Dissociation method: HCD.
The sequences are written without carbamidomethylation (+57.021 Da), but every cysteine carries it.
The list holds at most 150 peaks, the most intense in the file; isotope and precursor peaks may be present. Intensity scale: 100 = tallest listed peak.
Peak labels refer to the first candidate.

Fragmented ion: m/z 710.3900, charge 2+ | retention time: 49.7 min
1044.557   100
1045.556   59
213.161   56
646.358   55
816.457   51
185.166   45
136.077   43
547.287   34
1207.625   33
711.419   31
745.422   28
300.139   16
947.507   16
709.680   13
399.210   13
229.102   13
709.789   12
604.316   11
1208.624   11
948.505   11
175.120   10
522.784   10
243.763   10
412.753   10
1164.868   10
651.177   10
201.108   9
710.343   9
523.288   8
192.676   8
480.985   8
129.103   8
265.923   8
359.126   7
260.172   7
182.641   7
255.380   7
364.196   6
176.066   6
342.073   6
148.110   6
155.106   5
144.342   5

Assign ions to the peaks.
136.077 (imm. Y), 175.120 (y1), 185.166 (a2), 201.108 (PM-CO internal), 213.161 (b2), 229.102 (PM internal), 300.139 (PMA internal), 399.210 (PMAV internal), 522.784 (y10++), 523.288 (y10++ isotope), 547.287 (y5), 604.316 (b5), 646.358 (y6), 745.422 (y7), 816.457 (y8), 947.507 (y9), 948.505 (y9 isotope), 1044.557 (y10), 1045.556 (y10 isotope), 1207.625 (y11), 1208.624 (y11 isotope)

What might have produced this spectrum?
VIYPMAVVATAER, 0.99

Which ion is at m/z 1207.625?
The annotation at m/z 1207.625 is y11, which stands for the last 11 residues (YPMAVVATAER), charge 1+.

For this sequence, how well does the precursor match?
The mass error is +4.4 ppm, as the calculated m/z is 710.3869.

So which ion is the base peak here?
The m/z 1044.557 peak is y10, meaning the last 10 residues (PMAVVATAER), charge 1+.